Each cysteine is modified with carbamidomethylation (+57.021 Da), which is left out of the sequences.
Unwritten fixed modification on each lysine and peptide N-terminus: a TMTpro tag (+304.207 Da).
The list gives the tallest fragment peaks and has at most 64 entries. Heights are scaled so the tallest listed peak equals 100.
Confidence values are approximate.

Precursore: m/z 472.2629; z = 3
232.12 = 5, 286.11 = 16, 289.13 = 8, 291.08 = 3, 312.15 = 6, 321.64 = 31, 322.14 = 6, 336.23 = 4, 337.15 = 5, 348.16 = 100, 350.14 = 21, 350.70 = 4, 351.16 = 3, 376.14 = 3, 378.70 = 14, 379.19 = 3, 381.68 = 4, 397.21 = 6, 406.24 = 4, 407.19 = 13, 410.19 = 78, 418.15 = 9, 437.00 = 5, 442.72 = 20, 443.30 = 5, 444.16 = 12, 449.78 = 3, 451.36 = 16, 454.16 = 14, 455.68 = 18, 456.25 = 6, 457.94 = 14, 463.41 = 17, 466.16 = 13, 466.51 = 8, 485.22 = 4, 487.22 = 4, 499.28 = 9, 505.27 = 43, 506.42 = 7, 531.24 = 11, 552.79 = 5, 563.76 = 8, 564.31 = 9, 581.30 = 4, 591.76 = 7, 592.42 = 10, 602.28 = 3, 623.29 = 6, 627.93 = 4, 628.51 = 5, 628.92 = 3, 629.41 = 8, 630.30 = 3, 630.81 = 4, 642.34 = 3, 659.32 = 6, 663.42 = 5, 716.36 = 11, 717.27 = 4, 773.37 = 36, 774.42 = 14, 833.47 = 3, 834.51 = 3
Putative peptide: TVHGGGALEGGR (0.99)
Mods: only the fixed ones | Formula: C53[13C]7H100N18[15N]2O19 | Monoisotopic mass: 1413.7649 Da | Share of listed intensity explained: 39% | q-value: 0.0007 | Peptide ends: one end was not made by the enzyme
Ions assigned: 232.12 y2, 289.13 y3, 321.64 b3^2, 378.70 b5^2 or y9-NH3^2, 406.24 b1, 407.19 b6^2, 418.15 y4, 442.72 b7^2, 455.68 y10^2, 466.51 precursor-H2O^3, 499.28 b8^2, 505.27 b2 or y11^2, 531.24 y5, 564.31 b9^2, 592.42 b10^2, 602.28 y6, 642.34 b3, 659.32 y7, 716.36 y8, 717.27 y8+i, 773.37 y9, 774.42 y9+i

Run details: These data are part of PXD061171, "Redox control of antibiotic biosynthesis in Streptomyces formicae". Sample from Streptomyces formicae. Conditions of this sample: material: whole-cell biomass; medium: SFM agar; time: 5 days growth. Digested with trypsin. MS instrument: Orbitrap Eclipse | fragmentation: CID. Fragments were measured at unit resolution, so match them within 0.5 m/z.